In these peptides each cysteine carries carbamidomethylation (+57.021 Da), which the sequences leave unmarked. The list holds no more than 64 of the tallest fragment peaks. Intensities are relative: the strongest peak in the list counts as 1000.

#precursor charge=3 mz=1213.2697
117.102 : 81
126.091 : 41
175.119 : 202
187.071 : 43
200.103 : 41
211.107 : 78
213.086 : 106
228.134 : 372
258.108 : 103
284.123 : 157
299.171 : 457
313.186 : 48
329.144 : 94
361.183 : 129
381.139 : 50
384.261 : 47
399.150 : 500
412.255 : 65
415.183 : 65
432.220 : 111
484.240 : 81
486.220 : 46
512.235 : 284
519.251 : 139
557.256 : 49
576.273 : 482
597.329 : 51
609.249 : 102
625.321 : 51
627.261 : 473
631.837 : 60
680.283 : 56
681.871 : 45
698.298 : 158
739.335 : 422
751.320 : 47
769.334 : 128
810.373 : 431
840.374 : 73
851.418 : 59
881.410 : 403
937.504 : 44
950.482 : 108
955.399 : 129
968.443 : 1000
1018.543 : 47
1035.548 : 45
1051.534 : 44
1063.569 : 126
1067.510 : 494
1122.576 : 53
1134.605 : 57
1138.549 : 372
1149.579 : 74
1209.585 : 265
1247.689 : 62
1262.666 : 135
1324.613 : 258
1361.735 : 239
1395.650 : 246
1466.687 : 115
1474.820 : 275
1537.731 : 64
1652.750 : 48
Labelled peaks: y1 175.12, y3 361.18, y4 432.22, y5 519.25, y6 576.27, y7 739.34, y8 810.37, y9 881.41, y10 968.44, y11 1067.51, y12 1138.55, y13 1209.59, y14 1324.61, y15 1395.65, y16 1466.69, y17 1537.73, y18 1652.75, b2 228.13, b3 299.17, b4 412.26, b7 597.33, b10 1018.54, b11 1149.58, b12 1262.67, b12^2 631.84, b13 1361.74, b14 1474.82, b2-17 211.11, a4 384.26, int(DA) 187.07, int(QA) 200.10, int(PD) 213.09, int(DAA) 258.11, int(PDA) 284.12, int(QAL) 313.19, int(DAAA) 329.14, int(PDAD) 399.15, int(DADL) 415.18, int(PDADL) 512.24, int(PDADLD) 627.26, K(ac)-17 immonium 126.09
Candidate: VQALGGAK[Acetyl]NHMLVLPDADLDAAADAAVSAAYGSAGER [confident]
Mods: acetylation on K8
Formula: C155H249N45O54S
Intensity explained: 84%
Cleavages seen: 26 of 36
Taxon: Streptomyces coelicolor
Neutral mass: 3636.787 Da

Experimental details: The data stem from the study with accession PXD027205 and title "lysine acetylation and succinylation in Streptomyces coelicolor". The sample originates from Streptomyces coelicolor. Experimental condition: strain: M145; material: mycelium cells; medium: TSB with 50 mM glucose; time: log phase, 2 days. Proteolysis was carried out with trypsin. Fragment spectra were generated by HCD and measured on Q Exactive HF-X.